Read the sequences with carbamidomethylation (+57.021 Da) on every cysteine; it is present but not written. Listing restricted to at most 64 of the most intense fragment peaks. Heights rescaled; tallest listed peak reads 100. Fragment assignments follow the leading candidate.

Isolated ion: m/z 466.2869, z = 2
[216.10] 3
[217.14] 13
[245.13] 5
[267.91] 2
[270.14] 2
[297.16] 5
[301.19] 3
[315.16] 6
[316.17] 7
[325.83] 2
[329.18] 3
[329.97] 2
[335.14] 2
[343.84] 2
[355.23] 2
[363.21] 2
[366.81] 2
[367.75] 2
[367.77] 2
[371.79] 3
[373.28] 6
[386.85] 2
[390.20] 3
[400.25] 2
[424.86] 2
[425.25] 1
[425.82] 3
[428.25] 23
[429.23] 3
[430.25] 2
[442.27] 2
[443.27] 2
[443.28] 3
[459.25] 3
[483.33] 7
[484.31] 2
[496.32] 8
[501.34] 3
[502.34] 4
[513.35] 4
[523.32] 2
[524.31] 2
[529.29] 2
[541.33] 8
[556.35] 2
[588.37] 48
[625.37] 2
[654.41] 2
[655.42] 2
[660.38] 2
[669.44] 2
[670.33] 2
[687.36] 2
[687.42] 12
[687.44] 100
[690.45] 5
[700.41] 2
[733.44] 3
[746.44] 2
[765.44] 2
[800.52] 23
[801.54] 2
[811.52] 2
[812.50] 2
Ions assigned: y3 +ILK 373.28; y4 +Q 501.34; y5 +S 588.37; y6 +V 687.44; y7 +L 800.52; b2 +ML 245.13; y4-H2O 483.33; y4-NH3 484.31; y6-H2O 669.44; a2 217.14; int SQ 216.10; int VSQ-H2O 297.16; int VSQ 315.16; int SQIL 442.27
Rank 1: MLVSQILK (0.99)
Formula: C42H78N10O11S
Calculated mass: 930.5572 Da
Mass error: +2.2 ppm
Share of listed intensity explained: 58%
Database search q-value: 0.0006
Order taken from the database: I6-K8

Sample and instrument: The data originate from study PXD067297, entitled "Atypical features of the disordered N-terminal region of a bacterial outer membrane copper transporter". The specimen is from Caulobacter vibrioides NA1000. Conditions of this sample: strain: NA1000; medium: PYE. Cleaved with trypsin. Which instrument? timsTOF Pro.